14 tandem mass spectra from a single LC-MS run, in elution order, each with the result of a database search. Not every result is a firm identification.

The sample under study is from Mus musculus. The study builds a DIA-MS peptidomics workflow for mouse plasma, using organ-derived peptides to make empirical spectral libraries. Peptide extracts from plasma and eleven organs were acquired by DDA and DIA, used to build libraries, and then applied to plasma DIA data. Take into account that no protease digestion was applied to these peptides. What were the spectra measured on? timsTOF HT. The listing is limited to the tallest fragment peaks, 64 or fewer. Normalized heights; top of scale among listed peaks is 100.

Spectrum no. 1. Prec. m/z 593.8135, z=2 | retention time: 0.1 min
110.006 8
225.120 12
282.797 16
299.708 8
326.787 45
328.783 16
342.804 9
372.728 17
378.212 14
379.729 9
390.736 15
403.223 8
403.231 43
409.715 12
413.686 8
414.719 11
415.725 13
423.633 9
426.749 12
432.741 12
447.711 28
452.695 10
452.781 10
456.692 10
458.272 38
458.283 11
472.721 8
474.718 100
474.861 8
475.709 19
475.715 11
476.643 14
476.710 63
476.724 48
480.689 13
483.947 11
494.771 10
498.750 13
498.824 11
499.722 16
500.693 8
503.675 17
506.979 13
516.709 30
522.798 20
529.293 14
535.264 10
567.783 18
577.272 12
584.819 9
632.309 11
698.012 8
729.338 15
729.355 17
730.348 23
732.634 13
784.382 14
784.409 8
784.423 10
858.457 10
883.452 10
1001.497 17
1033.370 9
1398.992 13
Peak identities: y3 at 403.231, b5 at 458.272, y7 at 729.355, y10 at 1001.497, b9 at 784.382, y6 at 632.309, b10 at 883.452, precursor-H2O 2+ at 584.819
Top hit: GKSGKPGGDVRE (confidence 90%)

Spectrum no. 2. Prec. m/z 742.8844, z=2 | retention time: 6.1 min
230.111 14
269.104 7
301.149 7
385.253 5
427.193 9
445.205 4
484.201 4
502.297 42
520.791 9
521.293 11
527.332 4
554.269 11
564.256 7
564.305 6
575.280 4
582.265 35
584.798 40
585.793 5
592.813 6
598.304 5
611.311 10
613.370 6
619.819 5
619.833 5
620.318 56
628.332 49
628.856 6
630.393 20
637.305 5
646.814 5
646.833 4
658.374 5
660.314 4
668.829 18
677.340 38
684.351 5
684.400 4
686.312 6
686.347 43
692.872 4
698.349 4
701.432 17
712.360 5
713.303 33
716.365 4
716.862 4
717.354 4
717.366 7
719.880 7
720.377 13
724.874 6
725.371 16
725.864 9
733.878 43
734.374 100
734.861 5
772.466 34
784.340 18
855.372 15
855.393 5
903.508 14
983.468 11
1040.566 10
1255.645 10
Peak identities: precursor-NH3 2+ at 734.374, b13 2+ at 620.318, y13 2+ at 628.332, precursor-H2O 2+ at 733.878, y5 at 502.297, b12 2+ at 584.798, b14 2+ at 677.340, b6 at 582.265, y8 at 772.466, b7 at 713.303, y6 at 630.393, b8 at 784.340, b14-NH3 2+ at 668.829, y7 at 701.432, b9 at 855.372, y9 at 903.508, b2 at 230.111, y10 2+ 13C at 521.293, a6 at 554.269, b10 at 983.468, y10 at 1040.566, b13-H2O 2+ at 611.311, y13 at 1255.645, y10 2+ at 520.791, b5-H2O at 427.193, b6-H2O at 564.256, b3 at 301.149, HM internal at 269.104, y6-NH3 at 613.370, y11 2+ at 564.305, y12 2+ at 592.813, AKGK internal at 385.253, y13-NH3 2+ at 619.819, b5 at 445.205, y7-NH3 at 684.400
Top hit: TQAGSHMAAKGKANL (confidence 99%)

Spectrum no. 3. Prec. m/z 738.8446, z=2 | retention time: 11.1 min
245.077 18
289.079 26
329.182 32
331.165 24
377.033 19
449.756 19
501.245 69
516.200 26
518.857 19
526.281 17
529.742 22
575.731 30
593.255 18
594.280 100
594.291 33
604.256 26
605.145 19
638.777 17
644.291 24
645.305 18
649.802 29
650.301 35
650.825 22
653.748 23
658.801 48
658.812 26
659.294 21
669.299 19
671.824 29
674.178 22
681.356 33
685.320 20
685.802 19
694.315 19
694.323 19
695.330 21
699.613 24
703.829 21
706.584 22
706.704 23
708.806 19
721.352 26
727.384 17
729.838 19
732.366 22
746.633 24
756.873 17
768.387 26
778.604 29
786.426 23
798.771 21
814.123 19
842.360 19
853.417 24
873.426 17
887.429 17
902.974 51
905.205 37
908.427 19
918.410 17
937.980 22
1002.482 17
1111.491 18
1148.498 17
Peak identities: b12 2+ at 594.280, b10 2+ at 501.245, b13 2+ at 658.801, b13-NH3 2+ at 650.301, b3 at 329.182, b13-H2O 2+ at 649.802, b7-H2O at 768.387, y7 at 604.256, b14-H2O 2+ at 685.320, b14-NH3 2+ at 685.802, b14 2+ at 694.323, precursor-H2O 2+ at 729.838, y12 at 1148.498, b8 at 873.426
Top hit: EKAQSELSGAADEAA (confidence 90%)

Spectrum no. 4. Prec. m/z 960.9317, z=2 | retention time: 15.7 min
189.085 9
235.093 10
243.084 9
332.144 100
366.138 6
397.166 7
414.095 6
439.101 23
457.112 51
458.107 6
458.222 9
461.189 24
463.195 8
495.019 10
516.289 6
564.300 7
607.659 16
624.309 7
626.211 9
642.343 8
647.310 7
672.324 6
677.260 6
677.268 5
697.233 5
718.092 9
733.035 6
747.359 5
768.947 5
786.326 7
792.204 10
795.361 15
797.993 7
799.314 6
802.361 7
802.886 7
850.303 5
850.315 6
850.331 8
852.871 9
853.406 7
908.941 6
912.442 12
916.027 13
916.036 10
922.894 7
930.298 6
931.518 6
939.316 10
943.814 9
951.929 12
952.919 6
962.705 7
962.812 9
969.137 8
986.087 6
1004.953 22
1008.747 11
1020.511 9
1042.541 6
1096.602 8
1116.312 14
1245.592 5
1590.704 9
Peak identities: y3 at 332.144, y4 at 461.189, b15 2+ at 795.361, precursor-H2O 2+ at 951.929, y2 at 235.093, a2 at 189.085, PKESTV internal at 642.343, y15 2+ at 802.361, b4-H2O at 397.166, b6 at 672.324, y6 at 677.260
Top hit: SETPKESTVLGDSEEPSE (confidence 90%)

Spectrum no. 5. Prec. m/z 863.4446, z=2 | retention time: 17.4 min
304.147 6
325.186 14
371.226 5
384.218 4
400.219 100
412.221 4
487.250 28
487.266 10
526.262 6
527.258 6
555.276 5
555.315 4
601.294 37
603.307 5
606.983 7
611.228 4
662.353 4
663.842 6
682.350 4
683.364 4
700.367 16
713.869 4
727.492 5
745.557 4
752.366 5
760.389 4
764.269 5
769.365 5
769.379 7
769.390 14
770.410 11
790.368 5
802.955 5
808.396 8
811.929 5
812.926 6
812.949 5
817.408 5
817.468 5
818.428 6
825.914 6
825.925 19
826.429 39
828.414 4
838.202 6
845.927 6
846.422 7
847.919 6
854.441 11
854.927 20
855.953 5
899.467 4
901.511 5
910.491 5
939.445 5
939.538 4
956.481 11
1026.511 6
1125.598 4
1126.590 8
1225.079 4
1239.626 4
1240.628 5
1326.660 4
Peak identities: y4 at 400.219, y6 at 601.294, y5 at 487.250, precursor-NH3 2+ at 854.927, b15 2+ at 825.925, y7 at 700.367, PNL internal at 325.186, y9 at 956.481, precursor-H2O 2+ at 854.441, b7 at 770.410, b14 2+ at 769.379, b12 2+ at 663.842, b9 at 1026.511, b15-NH3 2+ at 817.408, PSEIQ internal at 555.276, b11 13C at 1240.628, y9-NH3 at 939.445, SPNL internal at 412.221, y7-H2O at 682.350, b14-H2O 2+ at 760.389, b10 at 1125.598, y8 at 828.414, b11 at 1239.626, b12 at 1326.660
Top hit: SQKPSEIQQVNSPNLG (confidence 99%)

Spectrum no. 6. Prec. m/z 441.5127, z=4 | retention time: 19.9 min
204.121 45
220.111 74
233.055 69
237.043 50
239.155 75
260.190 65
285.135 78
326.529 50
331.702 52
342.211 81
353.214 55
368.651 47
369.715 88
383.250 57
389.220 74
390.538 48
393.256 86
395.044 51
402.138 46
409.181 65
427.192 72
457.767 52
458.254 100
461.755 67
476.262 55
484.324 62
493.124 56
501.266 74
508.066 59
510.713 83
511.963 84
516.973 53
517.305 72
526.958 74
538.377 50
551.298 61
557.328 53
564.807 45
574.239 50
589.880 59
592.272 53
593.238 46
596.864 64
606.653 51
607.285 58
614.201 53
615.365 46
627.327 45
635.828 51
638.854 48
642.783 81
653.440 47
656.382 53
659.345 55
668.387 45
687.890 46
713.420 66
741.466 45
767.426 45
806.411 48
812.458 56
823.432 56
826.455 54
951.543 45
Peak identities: y3 2+ at 220.111, b6 at 713.420, y7 2+ at 476.262, y7 at 951.543
Top hit: PVQKLFVDKIREYK (confidence 30%) or other (confidence 70%)

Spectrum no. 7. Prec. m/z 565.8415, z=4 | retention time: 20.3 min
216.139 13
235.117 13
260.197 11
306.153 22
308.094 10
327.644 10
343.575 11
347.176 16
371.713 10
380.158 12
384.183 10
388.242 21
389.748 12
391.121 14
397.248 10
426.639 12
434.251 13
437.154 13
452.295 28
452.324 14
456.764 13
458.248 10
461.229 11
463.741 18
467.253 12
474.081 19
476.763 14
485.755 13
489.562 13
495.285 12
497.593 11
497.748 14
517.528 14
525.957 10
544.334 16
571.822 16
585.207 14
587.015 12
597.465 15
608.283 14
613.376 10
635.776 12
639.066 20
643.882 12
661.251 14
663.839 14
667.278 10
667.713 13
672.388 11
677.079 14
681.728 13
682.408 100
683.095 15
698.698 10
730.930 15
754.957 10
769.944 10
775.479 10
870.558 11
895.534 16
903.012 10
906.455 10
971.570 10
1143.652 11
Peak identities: y19 3+ at 682.408, y8 2+ at 452.295, y7 2+ at 388.242, b3 at 347.176, y4-H2O at 452.324, b19 3+ at 667.713, b2 at 216.139, KPHA internal at 434.251, y2 at 260.197, y7 at 775.479, b9-NH3 2+ at 458.248
Top hit: SKMASATRVVQVVKPHAPLIK (confidence 90%)

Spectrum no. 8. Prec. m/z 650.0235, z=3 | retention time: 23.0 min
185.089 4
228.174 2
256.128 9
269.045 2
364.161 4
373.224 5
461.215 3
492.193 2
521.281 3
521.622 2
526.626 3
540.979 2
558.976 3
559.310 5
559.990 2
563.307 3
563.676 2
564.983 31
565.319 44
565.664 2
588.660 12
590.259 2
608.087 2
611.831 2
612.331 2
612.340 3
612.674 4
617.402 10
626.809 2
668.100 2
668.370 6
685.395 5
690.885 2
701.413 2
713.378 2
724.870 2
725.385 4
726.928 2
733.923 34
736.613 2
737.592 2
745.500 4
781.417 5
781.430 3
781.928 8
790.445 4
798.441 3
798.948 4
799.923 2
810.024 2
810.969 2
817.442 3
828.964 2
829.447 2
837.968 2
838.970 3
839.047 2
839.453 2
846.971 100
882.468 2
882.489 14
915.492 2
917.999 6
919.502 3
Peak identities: y14 2+ at 846.971, y14 3+ 13C at 565.319, y12 2+ at 733.923, y14 3+ at 564.983, y15 2+ at 882.489, y15 3+ at 588.660, y5 at 617.402, b3 at 256.128, y16 2+ at 917.999, y11 2+ at 685.395, KPF internal at 373.224, y13 2+ 13C at 798.948, y6 at 745.500, EPH internal at 364.161, y16 3+ 13C at 612.674, b2 at 185.089, y16 3+ at 612.340, PEPH internal at 461.215, y13 2+ at 798.441, y14-H2O 2+ at 837.968, PEPHE internal at 590.259
Top hit: (ac)-AAAPEPHETEKKPFKLL (confidence 99%)

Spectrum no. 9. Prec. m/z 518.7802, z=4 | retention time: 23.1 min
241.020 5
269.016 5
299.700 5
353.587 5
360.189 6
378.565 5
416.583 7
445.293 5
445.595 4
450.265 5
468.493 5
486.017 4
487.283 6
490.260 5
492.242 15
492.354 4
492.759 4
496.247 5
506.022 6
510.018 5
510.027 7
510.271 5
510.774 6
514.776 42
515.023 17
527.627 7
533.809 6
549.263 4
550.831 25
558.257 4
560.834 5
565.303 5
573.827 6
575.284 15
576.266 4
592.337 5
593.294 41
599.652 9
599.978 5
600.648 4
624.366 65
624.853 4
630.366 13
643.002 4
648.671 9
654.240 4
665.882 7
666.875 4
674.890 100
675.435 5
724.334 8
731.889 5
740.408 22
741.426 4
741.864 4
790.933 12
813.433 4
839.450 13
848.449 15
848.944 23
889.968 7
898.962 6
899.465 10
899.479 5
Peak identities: y11 2+ at 674.890, y10 2+ at 624.366, b5 at 593.294, y9 2+ at 550.831, y14 2+ 13C at 848.944, y12 2+ at 740.408, y14 2+ at 848.449, b4 at 492.242, b5-H2O at 575.284, y14-H2O 2+ at 839.450, y13 2+ at 790.933, y15 2+ 13C at 899.465, y15 3+ at 599.652, y16 3+ at 648.671, b6 at 724.334, y13 3+ at 527.627, y15-H2O 2+ at 889.968, y11-H2O 2+ at 665.882, y10 3+ at 416.583, y15 2+ at 898.962, b3-NH3 at 360.189, b12 3+ at 496.247, y12-NH3 2+ at 731.889, y11 3+ at 450.265, a5 at 565.303, b5-NH3 at 576.266
Top hit: KFTDTMTFKERTRNLLA (confidence 99%)

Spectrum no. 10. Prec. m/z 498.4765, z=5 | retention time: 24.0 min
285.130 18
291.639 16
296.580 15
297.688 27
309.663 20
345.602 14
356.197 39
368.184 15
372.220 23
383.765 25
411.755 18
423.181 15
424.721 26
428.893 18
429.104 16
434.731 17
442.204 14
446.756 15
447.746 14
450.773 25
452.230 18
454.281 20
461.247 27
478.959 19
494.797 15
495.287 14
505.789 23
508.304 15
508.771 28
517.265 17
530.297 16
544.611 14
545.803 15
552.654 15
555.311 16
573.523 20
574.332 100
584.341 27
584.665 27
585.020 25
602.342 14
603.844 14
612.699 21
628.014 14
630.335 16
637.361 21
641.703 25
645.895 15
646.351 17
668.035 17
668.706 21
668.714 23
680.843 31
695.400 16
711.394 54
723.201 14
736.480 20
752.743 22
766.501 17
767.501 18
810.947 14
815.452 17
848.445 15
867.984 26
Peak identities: y5 at 574.332, y6 at 711.394, y6 2+ at 356.197, y9 2+ at 508.771, y16 3+ at 584.341, y7 2+ at 424.721, y18 3+ at 641.703, y3-NH3 at 372.220, y7 at 848.445
Top hit: EELPPATPSPRLALPAHHNATRL (confidence 90%)

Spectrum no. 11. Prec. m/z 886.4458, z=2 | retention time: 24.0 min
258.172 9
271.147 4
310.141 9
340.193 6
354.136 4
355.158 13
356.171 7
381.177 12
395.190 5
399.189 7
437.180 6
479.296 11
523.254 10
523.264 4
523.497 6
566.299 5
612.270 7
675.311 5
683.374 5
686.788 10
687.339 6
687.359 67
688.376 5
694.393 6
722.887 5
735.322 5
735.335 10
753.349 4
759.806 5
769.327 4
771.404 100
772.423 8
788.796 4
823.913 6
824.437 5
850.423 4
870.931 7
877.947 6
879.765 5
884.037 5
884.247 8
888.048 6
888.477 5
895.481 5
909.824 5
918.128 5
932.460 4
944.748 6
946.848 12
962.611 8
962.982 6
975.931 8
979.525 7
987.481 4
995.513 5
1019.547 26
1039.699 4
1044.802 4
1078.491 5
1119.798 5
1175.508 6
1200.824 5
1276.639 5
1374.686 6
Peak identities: y14 2+ at 771.404, y12 2+ at 687.359, y9 at 1019.547, b4-H2O at 381.177, y4 at 479.296, b7-H2O at 735.335, PAPEQ internal at 523.254, b3-H2O at 310.141, b4 at 399.189, y6 at 694.393, precursor-NH3 2+ at 877.947, b10 at 1078.491, y13 2+ at 722.887, y11 at 1276.639, b7 at 753.349
Top hit: ETPAPEQPVESQPLLH (confidence 90%)

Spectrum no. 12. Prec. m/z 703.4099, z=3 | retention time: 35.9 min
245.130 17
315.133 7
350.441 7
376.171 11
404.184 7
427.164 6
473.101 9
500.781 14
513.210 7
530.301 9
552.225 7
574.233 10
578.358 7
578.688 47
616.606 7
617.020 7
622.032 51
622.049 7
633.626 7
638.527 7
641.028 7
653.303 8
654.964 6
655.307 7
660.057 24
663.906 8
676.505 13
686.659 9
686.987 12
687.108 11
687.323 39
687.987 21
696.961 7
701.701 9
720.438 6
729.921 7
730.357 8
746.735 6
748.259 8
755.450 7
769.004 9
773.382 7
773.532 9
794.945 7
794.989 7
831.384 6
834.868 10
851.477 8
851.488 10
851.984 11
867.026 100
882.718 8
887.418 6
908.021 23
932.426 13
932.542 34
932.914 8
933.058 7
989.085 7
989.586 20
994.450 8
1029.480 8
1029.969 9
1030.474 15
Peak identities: y14 2+ at 867.026, y15 3+ at 622.032, y15 2+ at 932.542, b15 2+ at 908.021, b2 at 245.130, b14 2+ 13C at 851.984, b3 at 376.171, b14 2+ at 851.477, y16 2+ at 989.085, b13 2+ at 794.945
Top hit: MLMPKKNRIAIYELLFK (confidence 90%)

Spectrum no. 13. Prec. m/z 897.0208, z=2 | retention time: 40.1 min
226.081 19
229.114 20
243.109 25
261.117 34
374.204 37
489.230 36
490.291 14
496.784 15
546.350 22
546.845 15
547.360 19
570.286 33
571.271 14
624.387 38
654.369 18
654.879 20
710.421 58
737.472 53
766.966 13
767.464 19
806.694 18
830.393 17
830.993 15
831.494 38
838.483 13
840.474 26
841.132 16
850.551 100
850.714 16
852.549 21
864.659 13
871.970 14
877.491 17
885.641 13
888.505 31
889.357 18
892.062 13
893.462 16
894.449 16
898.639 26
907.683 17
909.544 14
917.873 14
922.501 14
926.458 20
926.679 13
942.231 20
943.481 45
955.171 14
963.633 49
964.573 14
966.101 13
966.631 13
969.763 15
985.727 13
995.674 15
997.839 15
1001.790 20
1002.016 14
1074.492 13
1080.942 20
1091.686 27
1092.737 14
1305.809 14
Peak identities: b8 at 850.551, b13 2+ at 710.421, b7 at 737.472, b9 at 963.633, y8 at 943.481, b6 at 624.387, y3 at 374.204, y4 at 489.230, y2 at 261.117, y5-H2O at 570.286, precursor-NH3 2+ at 888.505, b10 at 1091.686, y15 2+ at 840.474, y2-H2O at 243.109, b10 2+ at 546.350, y8-NH3 at 926.458, b14 2+ 13C at 767.464, y7 at 830.393, b15 2+ at 830.993, y5-NH3 at 571.271, b14 2+ at 766.966
Top hit: IPSRVALILQNVDLQN (confidence 99%)

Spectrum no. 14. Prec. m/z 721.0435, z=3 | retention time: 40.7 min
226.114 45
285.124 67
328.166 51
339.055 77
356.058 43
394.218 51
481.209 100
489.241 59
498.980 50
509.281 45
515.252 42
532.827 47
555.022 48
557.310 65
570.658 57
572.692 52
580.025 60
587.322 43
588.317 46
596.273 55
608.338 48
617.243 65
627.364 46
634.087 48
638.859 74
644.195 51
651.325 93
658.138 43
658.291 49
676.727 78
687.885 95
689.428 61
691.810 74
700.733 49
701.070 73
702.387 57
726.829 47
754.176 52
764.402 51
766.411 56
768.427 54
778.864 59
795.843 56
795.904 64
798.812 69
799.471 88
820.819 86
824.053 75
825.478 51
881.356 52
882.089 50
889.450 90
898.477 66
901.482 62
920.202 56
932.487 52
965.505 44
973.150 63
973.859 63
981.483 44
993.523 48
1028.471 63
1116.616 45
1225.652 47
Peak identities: y4 at 481.209, b6 at 651.325, b7 at 764.402, b9 at 993.523
Top hit: HVASQQIQTLEKLGFPMYA (confidence 60%) or other (confidence 40%)